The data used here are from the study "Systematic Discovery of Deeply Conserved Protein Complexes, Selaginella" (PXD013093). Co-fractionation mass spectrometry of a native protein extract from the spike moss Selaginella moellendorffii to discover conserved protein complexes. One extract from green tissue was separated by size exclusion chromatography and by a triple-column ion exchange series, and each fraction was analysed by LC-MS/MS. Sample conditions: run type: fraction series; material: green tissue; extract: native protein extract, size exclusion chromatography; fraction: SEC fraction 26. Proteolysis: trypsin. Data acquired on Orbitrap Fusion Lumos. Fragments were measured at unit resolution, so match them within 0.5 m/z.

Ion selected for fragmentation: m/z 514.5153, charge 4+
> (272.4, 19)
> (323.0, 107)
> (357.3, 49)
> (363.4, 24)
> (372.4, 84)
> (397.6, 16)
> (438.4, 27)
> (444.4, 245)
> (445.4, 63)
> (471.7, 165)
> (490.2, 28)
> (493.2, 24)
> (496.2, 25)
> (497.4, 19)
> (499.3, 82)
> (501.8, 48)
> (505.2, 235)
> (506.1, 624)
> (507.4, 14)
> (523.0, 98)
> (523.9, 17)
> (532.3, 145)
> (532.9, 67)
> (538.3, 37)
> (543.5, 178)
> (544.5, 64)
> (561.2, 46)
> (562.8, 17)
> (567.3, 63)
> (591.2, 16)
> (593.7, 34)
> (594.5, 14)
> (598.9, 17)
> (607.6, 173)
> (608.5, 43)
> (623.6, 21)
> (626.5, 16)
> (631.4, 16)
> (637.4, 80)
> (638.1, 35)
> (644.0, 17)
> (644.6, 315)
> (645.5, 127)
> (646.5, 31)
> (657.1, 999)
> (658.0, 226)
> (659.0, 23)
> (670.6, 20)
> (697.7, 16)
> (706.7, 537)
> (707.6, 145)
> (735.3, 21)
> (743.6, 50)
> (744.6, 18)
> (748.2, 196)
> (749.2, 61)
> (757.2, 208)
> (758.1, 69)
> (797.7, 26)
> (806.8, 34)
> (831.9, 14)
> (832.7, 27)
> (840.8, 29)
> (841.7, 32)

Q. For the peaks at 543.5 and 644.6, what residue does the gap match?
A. The distance between the peaks is 101.1, which fits the residue mass of threonine (T), 101.0.

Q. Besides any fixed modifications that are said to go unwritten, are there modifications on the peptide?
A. None to report.

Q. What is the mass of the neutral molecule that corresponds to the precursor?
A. M = (m/z − 1.00728) × 4 = 2054.032 Da.

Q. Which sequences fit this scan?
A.
- KDDSTWDHEVVVTVSPLK (secure, 99%)

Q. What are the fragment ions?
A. 357.3 = y3, 444.4 = y4, 543.5 = y5, 644.6 = y6, 323.0 = y6(2+), 743.6 = y7, 607.6 = b10(2+), 657.1 = b11(2+), 706.7 = b12(2+), 757.2 = b13(2+), 505.2 = b13(3+), 748.2 = b13-H2O(2+), 372.4 = y7(2+) or b9(3+), 471.7 = y9(2+) or b12(3+), 445.4 = y4+i, 544.5 = y5+i, 645.5 = y6+i, 744.6 = y7+i

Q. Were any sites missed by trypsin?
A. missed=1; after K1.

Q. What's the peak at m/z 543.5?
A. The peak at m/z 543.5 is the ion y5, which here means the last 5 residues (VSPLK), charge 1+.